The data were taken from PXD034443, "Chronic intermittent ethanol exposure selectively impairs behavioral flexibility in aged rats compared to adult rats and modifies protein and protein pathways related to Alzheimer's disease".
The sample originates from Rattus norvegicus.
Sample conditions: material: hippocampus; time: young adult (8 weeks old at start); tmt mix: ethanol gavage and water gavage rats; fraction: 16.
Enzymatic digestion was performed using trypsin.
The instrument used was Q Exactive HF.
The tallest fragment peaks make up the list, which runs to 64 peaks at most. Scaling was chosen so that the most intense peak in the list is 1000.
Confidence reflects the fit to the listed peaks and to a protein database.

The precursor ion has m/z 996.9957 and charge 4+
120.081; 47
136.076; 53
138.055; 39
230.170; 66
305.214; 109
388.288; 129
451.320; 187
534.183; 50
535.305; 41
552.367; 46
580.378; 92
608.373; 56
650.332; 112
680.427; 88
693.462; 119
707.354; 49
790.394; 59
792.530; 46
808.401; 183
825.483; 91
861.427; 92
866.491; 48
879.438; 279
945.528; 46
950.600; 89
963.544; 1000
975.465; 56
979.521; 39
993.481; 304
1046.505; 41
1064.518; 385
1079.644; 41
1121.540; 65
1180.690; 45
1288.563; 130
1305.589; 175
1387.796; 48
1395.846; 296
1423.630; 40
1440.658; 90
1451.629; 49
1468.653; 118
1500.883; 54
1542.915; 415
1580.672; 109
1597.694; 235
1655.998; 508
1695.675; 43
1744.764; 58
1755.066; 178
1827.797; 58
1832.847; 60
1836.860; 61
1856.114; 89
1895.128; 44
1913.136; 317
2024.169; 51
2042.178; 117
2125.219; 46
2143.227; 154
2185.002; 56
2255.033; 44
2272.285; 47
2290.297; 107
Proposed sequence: [TMTpro]-TEDGTANAGS[Phospho]DYEFTEGTVIFK[TMTpro]PGETQK[TMTpro], probability 95%
Modifications: a TMTpro tag on the N-terminus, phosphorylation on S10, a TMTpro tag on K22 and a TMTpro tag on K28; Formula: C153[13C]21H270N35[15N]6O62P; Monoisotopic mass: 3983.9499 Da; Bonds covered: 21 of 27; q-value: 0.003; From protein: Sodium/calcium exchanger 1 (Slc8a1, Q01728); Measured neutral mass: 3983.954 Da; Order not shown by the fragments: T1-E2, S10-E13, G24-E25, T26-Q27
Peak annotations: y(6) = 963.544; y(9) = 1655.998; y(8) = 1542.915; b(8) = 1064.518; y(12) = 1913.136; b(7) = 993.481; y(7) = 1395.846; b(6) = 879.438; b(13)-H3PO4 = 1597.694; y(1) = 451.320; b(5) = 808.401; y(10) = 1755.066; b(11)-H3PO4 = 1305.589; y(14) = 2143.227; internal-IFK[TMTpro] = 693.462; b(12)-H3PO4 = 1468.653; y(13) = 2042.178; b(3) = 650.332; whole tag = 305.214; y(15) = 2290.297; internal-FK[TMTpro] = 580.378; b(6)-H2O = 861.427; y(11) = 1856.114; y(3) = 680.427; b(9) = 1121.540; b(5)-H2O = 790.394; b(14)-H3PO4 = 1744.764; b(7)-H2O = 975.465; Y immonium = 136.076; y(13)-H2O = 2024.169; b(4) = 707.354; y(5) = 866.491; F immonium = 120.081; y(15)-H2O = 2272.285; y(14)-H2O = 2125.219; y(6)-H2O = 945.528; internal-VIFK[TMTpro] = 792.530; y(12)-H2O = 1895.128; b(13) = 1695.675; b(8)-H2O = 1046.505; b(2) = 535.305